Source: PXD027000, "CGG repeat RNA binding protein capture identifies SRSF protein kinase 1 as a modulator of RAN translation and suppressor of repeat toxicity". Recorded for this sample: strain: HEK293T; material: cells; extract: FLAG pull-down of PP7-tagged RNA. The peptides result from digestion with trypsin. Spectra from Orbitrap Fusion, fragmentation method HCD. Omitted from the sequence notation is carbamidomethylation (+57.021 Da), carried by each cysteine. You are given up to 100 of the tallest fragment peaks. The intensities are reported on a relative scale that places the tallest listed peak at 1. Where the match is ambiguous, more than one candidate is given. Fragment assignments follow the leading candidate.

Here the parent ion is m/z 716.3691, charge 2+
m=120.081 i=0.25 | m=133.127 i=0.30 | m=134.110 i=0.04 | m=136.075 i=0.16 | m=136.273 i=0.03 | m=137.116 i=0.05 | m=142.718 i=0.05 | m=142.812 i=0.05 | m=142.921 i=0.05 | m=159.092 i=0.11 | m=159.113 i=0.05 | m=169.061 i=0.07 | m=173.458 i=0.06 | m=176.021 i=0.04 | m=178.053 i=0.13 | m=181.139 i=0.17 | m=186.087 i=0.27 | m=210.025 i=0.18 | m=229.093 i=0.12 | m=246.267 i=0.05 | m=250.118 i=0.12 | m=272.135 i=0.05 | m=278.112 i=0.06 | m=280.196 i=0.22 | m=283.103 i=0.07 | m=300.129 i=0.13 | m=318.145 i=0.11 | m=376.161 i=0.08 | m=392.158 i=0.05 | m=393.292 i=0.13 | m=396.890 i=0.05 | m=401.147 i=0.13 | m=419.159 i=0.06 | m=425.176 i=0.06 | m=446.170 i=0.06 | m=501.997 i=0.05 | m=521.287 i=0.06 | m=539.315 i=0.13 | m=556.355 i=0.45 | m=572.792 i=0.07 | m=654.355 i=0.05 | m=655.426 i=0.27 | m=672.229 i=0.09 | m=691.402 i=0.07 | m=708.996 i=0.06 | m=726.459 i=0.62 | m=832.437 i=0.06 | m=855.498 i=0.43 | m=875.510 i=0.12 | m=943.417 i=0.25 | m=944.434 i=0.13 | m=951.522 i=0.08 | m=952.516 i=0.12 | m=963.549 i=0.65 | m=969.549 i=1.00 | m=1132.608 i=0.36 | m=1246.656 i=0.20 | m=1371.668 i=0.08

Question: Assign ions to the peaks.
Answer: y1 (181.139), y3 (393.292), y4 (556.355), y5 (655.426), y6 (726.459), y7 (855.498), y8 (969.549), y9 (1132.608), y10 (1246.656), b2 (186.087), b3 (300.129), y8-H2O (951.522), y8-NH3 (952.516), b2-NH3 (169.061), b3-NH3 (283.103), b4-NH3 (446.170), a3 (272.135), int. NN (229.093), int. NY-CO (250.118), int. NY (278.112), int. NNY (392.158), immonium Y (136.075)

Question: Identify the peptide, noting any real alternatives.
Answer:
1) ANNYNEAVYLVR[Label:13C(6)] | 99%

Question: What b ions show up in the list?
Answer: b2 and b3.